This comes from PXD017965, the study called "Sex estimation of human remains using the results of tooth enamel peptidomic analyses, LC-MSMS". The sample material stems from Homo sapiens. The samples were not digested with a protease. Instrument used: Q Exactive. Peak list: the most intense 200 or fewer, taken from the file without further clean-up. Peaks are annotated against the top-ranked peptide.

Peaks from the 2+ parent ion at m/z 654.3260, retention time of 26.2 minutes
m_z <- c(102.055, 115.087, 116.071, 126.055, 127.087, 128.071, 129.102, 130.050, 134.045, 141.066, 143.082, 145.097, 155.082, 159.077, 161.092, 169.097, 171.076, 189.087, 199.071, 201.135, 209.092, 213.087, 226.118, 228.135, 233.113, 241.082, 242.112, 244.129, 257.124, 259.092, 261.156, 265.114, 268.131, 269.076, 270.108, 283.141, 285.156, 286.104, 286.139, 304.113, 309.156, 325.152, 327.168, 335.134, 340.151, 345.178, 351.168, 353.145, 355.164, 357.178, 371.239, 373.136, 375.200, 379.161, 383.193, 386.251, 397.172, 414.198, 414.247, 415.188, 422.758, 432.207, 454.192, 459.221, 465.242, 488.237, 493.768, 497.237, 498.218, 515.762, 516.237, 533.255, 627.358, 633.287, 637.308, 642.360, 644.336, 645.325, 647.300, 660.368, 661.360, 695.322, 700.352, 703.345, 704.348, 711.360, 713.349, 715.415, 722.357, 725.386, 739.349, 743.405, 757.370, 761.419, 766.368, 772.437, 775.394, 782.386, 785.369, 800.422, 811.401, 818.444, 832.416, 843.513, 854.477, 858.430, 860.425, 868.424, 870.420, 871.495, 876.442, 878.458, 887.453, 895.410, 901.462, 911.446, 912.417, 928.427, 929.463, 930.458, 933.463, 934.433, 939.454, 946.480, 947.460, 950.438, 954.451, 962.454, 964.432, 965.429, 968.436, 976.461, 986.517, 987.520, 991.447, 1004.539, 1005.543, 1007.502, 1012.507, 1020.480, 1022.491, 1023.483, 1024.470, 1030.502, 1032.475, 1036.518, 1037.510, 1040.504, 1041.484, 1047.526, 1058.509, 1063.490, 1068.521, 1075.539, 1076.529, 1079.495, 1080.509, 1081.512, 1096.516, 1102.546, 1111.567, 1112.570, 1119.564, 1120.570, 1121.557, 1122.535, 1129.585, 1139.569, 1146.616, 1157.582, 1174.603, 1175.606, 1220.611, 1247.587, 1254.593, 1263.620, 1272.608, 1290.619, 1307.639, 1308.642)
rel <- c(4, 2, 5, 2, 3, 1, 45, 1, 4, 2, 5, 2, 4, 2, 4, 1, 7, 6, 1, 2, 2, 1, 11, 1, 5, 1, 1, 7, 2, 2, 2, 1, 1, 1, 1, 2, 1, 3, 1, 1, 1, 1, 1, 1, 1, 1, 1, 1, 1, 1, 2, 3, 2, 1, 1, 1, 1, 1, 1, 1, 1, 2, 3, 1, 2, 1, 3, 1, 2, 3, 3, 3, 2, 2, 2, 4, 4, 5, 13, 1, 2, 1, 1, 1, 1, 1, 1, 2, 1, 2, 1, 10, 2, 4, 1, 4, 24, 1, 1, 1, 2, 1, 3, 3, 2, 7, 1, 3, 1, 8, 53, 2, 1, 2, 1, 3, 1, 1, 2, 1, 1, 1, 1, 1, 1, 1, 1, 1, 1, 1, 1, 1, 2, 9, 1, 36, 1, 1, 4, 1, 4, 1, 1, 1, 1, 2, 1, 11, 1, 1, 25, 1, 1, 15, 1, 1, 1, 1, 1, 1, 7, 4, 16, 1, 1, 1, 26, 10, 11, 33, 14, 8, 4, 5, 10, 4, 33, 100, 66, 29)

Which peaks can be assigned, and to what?
mz,ion
134.045,y1
233.113,y2
647.300,y5
775.394,y6
876.442,y7
1004.539,y8
1119.564,y9
1220.611,y10
189.087,b2
304.113,b3
432.207,b4
533.255,b5
1075.539,b9
1174.603,b10
858.430,y7-H2O
986.517,y8-H2O
493.768,y8-H2O++
1102.546,y9-NH3
171.076,b2-H2O
286.104,b3-H2O
414.198,b4-H2O
800.422,b7-NH3
929.463,b8-NH3
465.242,b8-NH3++
1058.509,b9-NH3
1157.582,b10-NH3
161.092,a2
1146.616,a10
645.325,precursor-H2O++
1307.639,precursor
327.168,int. TDK-H2O
345.178,int. TDK
386.251,int. TKR
414.247,int. KRE
415.188,int. REE
102.055,immonium E
930.458,b8-NH3 13C
1005.543,y8 13C
1076.529,b9 13C
1120.570,y9 13C
1121.557,y9 13C2
1175.606,b10 13C
1308.642,precursor 13C

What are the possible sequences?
{"STDKTKREEVD": "very high, 99%"}

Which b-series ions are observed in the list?
b2, b3, b4, b5, b9 and b10.

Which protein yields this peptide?
Amelogenin, X isoform (AMELX, Q99217), residues 181 to 191.